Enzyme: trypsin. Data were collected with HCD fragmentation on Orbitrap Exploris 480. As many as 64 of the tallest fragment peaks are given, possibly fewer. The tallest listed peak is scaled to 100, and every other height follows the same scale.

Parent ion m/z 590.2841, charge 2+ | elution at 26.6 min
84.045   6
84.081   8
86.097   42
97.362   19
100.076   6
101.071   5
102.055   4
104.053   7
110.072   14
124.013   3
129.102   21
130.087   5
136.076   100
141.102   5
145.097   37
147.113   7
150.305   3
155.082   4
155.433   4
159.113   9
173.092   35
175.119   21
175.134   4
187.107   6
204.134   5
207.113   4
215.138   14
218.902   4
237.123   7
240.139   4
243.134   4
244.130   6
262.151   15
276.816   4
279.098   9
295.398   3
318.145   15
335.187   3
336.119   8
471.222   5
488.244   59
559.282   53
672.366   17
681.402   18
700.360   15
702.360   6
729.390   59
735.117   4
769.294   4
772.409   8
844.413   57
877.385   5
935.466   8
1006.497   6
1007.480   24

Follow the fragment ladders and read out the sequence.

Neutral mass 1178.554 Da (precursor m/z 590.2841, 2+).

Reading the y ions from the C-terminus, with water plus a proton (19.018) as the start:
y1 175.119: +156.101 = R
y2 262.151: +87.032 = S
y4 488.244: +226.093 = a gap, perhaps E + P
y5 559.282: +71.038 = A
y6 672.366: +113.084 = L/I
y7 729.390: +57.024 = G
y8 844.413: +115.023 = D
y9 1007.480: +163.067 = Y
Remaining mass between the last y ion and MH+: 172.08 = a gap, perhaps A + T

What the steps support is [gap 172.08]YDGLA[gap 226.093]SR; they leave the rest open. L is written for L/I.

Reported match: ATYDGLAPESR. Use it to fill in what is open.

- AT: calculated 172.085, observed 172.08
- PE: calculated 226.095, observed 226.093
Whole peptide: calculated 1178.557 Da, measured 1178.554.

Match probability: 99%
Explained peaks:
m/z 84.045: E-H2O immonium
m/z 86.097: L/I immonium
m/z 102.055: E immonium
m/z 136.076: Y immonium
m/z 145.097: a2+
m/z 155.082: b2-H2O+
m/z 173.092: b2+
m/z 175.119: y1+
m/z 262.151: y2+
m/z 279.098: YD internal
m/z 318.145: b3-H2O+
m/z 336.119: YDG internal
m/z 471.222: y4-NH3+
m/z 488.244: y4+
m/z 559.282: y5+
m/z 672.366: y6+
m/z 729.390: y7+
m/z 844.413: y8+
m/z 1007.480: y9+